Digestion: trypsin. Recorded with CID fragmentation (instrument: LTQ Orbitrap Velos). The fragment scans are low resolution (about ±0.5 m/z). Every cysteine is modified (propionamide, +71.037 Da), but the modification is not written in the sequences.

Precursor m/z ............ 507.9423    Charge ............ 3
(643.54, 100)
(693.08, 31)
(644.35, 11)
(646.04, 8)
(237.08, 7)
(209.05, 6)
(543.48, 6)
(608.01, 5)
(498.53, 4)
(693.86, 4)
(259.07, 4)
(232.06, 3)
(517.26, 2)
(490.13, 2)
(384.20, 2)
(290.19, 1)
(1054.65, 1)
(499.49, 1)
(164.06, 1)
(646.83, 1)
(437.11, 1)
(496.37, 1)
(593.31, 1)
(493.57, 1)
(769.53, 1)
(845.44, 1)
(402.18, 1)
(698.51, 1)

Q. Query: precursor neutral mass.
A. 1520.805 Da. Working: subtract the proton mass 1.00728 from the m/z, then multiply by 3.

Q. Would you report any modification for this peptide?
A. No modifications to list.

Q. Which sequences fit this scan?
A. {"HVAEGVVVVDREGR": "99%"}

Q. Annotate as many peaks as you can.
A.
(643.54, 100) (y12^2)
(693.08, 31) (y13^2)
(644.35, 11) (n/a)
(646.04, 8) (b12^2)
(237.08, 7) (b2)
(209.05, 6) (a2)
(543.48, 6) (y10^2)
(608.01, 5) (y11^2)
(498.53, 4) (n/a)
(693.86, 4) (n/a)
(259.07, 4) (y4^2)
(232.06, 3) (y2)
(517.26, 2) (y4)
(490.13, 2) (n/a)
(384.20, 2) (n/a)
(290.19, 1) (n/a)
(1054.65, 1) (n/a)
(499.49, 1) (n/a)
(164.06, 1) (n/a)
(646.83, 1) (n/a)
(437.11, 1) (n/a)
(496.37, 1) (n/a)
(593.31, 1) (n/a)
(493.57, 1) (n/a)
(769.53, 1) (n/a)
(845.44, 1) (n/a)
(402.18, 1) (n/a)
(698.51, 1) (n/a)

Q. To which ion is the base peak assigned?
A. The annotation at m/z 643.54 is y12^2, which stands for the last 12 residues (AEGVVVVDREGR), charge 2+.